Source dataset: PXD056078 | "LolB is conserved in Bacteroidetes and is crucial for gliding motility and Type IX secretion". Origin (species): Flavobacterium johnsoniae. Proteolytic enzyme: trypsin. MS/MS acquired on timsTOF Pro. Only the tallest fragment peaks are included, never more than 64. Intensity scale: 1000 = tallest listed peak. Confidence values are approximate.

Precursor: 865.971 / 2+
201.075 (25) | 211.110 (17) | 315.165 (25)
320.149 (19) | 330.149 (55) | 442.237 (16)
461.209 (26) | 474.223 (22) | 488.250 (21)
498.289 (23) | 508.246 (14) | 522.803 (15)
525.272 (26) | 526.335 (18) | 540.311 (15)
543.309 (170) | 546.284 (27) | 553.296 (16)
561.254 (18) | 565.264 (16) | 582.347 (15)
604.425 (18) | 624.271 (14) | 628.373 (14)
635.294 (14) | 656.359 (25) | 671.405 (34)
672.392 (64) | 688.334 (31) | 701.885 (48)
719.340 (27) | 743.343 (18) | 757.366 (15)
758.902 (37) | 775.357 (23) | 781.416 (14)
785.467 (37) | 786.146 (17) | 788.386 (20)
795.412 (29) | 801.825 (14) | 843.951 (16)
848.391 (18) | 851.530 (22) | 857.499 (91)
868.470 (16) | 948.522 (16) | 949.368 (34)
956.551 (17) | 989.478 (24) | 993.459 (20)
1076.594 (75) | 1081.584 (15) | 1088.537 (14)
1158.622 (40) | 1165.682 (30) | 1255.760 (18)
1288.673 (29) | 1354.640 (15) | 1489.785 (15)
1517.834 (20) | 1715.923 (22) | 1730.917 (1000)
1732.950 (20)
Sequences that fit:
- TLDLMNSVWKPAVEK | good, 90%
Chemical formula: C78H127N19O23S; Explained intensity: 54%; Backbone bonds with an ion: 7 of 14; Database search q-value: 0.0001; Taxon: Flavobacterium johnsoniae
Assignments:
m/z 1730.917: prec
m/z 543.309: y5
m/z 857.499: y7
m/z 758.902: y13++
m/z 671.405: y6
m/z 688.334: b6
m/z 1288.673: y11
m/z 775.357: b7
m/z 956.551: y8
m/z 757.366: b7-H2O